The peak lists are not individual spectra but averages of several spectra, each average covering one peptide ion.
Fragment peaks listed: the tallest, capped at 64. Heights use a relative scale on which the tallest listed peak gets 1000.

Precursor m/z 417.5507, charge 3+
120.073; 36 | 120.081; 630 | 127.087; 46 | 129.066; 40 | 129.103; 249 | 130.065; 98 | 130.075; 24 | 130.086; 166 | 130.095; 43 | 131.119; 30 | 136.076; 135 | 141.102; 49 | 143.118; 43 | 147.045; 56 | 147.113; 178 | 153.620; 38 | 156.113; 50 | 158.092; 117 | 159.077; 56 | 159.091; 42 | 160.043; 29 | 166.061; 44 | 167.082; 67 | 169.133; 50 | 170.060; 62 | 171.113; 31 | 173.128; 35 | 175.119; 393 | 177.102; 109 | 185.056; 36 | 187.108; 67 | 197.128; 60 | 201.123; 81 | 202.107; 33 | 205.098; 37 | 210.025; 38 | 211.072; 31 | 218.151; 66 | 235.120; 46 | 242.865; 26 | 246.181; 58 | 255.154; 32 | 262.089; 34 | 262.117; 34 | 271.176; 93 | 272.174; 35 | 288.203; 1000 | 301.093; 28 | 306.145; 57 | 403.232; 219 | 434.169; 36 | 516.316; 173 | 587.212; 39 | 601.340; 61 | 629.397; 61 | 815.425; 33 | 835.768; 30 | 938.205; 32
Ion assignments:
y2: 288.203
imm. F: 120.081
y1: 175.119
y3: 403.232
y4: 516.316
y1-NH3: 158.092
internal-GF-CO: 177.102
y2-NH3: 271.176
internal-SL: 201.123
y5: 629.397
b3: 306.145
b2: 159.077
internal-GF: 205.098
internal-GFND: 434.169
internal-SL-CO: 173.128
y2-NH3+i: 272.174
internal-FN: 262.117
Candidate: TGFNDSLLDIR 99%
Modified residues: none; Formula: C54H87N15O19; Calculated mass: 1249.6303 Da; Explained intensity: 57%; Bonds covered: 7 of 10; Protein: D-tagatose-1,6-bisphosphate aldolase subunit GatZ (gatZ, P0C8J8); Order taken from the database: T1-G2, N4-S6

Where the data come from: The sample comes from Escherichia coli. Fragmentation mode: HCD.